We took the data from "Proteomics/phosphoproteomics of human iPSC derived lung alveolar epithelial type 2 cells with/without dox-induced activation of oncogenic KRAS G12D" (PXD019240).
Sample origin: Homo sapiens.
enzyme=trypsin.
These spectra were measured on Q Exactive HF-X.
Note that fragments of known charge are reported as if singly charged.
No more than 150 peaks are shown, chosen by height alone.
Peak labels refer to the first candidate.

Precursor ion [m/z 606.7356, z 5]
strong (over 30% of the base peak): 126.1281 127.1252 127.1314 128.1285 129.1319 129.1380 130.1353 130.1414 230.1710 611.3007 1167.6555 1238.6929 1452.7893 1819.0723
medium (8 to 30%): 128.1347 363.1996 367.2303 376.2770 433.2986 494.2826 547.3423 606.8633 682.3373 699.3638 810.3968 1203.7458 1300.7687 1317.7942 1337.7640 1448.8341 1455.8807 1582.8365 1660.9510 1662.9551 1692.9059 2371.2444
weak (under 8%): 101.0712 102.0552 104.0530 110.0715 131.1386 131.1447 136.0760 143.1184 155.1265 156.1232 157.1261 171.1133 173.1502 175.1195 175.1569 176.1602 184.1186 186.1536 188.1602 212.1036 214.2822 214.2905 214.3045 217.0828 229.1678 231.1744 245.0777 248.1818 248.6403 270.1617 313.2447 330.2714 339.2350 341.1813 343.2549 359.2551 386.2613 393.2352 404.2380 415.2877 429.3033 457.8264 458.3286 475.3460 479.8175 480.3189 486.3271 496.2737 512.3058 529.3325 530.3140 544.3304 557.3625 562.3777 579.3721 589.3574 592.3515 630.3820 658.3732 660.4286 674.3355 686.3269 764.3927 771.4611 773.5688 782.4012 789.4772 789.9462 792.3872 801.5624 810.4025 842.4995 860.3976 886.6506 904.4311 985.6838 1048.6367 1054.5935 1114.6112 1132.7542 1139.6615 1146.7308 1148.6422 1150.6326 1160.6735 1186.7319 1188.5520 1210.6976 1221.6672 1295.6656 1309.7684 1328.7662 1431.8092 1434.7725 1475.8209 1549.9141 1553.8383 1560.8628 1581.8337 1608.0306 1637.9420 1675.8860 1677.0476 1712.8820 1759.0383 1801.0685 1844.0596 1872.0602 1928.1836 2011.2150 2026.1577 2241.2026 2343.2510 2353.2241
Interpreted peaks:
- y1, 376.2770
- y2, 433.2986
- y3, 547.3423
- y4, 660.4286
- y5, 789.4772
- y6, 1146.7308
- y7, 1203.7458
- y8, 1317.7942
- y9, 1448.8341
- y11, 1692.9059
- b1, 367.2303
- b1²⁺, 184.1186
- b2, 496.2737
- b2²⁺, 248.6403
- b3, 611.3007
- b4, 682.3373
- b5, 810.3968
- b6, 1167.6555
- b7, 1238.6929
- b8, 1337.7640
- b9, 1452.7893
- b10, 1581.8337
- b11, 1712.8820
- b14, 2241.2026
- y2-H2O, 415.2877
- y3-H2O, 529.3325
- y3-NH3, 530.3140
- y5-H2O, 771.4611
- y7-NH3, 1186.7319
- y8-NH3, 1300.7687
- y9-NH3, 1431.8092
- y10-NH3, 1560.8628
- y11-NH3, 1675.8860
- b5-H2O, 792.3872
- b6-NH3, 1150.6326
- b7-NH3, 1221.6672
- b9-H2O, 1434.7725
- b15-NH3, 2353.2241
- a1, 339.2350
- a5, 782.4012
- a6, 1139.6615
- a7, 1210.6976
- a8, 1309.7684
- a10, 1553.8383
- internal AV-CO, 143.1184
- internal AV, 171.1133
- internal ED-CO, 217.0828
- internal ED, 245.0777
- internal K(+229.16)A, 429.3033
- internal QK(+229.16)-CO, 458.3286
- internal QK(+229.16), 486.3271
- internal GK(+229.16)E, 544.3304
- internal AQK(+229.16), 557.3625
- internal NGK(+229.16)E, 658.3732
- imm. Q, 101.0712
- imm. E, 102.0552
- imm. M, 104.0530
- imm. H, 110.0715
- intact tag, 230.1710
- tag reporter, 126.1281
- tag reporter, 127.1252
- tag reporter, 127.1314
- tag reporter, 128.1285
- tag reporter, 128.1347
- tag reporter, 129.1319
- tag reporter, 129.1380
- tag reporter, 130.1353
- tag reporter, 130.1414
- tag reporter, 131.1386
- tag reporter, 131.1447
- intact tag M+1, 231.1744
Sequence: (+229.16)-HEDAQK(+229.16)AVDEMNGK(+229.16)ELNGK(+229.16)
ID confidence: confident
Chemical formula: C118[13C]16H221N31[15N]4O41S; Calculated mass: 3028.6423 Da; Precursor error: -0.2 ppm; Bond coverage: 18 of 18; Neutral mass: 3028.642 Da